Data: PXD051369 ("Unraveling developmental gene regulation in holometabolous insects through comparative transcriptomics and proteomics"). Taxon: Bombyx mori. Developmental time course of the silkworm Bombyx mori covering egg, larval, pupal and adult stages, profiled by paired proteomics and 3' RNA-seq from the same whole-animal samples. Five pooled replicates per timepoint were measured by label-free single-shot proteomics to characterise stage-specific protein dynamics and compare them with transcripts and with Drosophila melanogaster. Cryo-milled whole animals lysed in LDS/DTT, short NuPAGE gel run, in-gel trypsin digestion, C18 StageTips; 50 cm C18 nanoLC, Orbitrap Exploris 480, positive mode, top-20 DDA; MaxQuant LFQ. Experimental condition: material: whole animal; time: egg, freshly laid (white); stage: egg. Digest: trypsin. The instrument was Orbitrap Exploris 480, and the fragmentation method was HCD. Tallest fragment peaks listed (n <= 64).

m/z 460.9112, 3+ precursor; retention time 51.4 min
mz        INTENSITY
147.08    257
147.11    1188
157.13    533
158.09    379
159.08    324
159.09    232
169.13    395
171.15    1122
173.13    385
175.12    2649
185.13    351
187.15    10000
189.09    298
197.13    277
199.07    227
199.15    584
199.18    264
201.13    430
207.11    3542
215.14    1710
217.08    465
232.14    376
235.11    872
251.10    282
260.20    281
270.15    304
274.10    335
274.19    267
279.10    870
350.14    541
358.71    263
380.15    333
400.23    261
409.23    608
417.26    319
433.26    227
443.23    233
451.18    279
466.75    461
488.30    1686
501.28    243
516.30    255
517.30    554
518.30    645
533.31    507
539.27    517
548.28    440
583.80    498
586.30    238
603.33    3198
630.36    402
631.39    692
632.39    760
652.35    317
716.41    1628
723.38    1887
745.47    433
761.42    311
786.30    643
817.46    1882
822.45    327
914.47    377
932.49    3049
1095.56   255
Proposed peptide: TLAYDTLDANKR
Posterior probability: 99%
Mods: none
Chemical formula: C59H97N17O21
Share of listed intensity explained: 71%
Cleavages seen: 9 of 11
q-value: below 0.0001
Matched peaks:
* 187.15 = a(2)
* 207.11 = int(AY-CO)
* 603.33 = y(5)
* 932.49 = y(8)
* 175.12 = y(1)
* 817.46 = y(7)
* 215.14 = b(2)
* 488.30 = y(4)
* 716.41 = y(6)
* 235.11 = int(AY)
* 279.10 = int(YD)
* 409.23 = y(7)++
* 350.14 = int(AYD)
* 157.13 = int(LA-CO)
* 583.80 = y(10)++
* 217.08 = int(DT)
* 466.75 = y(8)++
* 548.28 = y(9)++
* 158.09 = y(1)-NH3
* 914.47 = y(8)-H2O
* 185.13 = int(LA)
* 380.15 = int(YDT)
* 417.26 = y(3)
* 189.09 = int(DT-CO)
* 251.10 = int(YD-CO)
* 451.18 = int(AYDT)
* 197.13 = b(2)-H2O
* 358.71 = y(6)++
* 1095.56 = y(9)
* 586.30 = y(5)-NH3
* 199.07 = int(DT-H2O)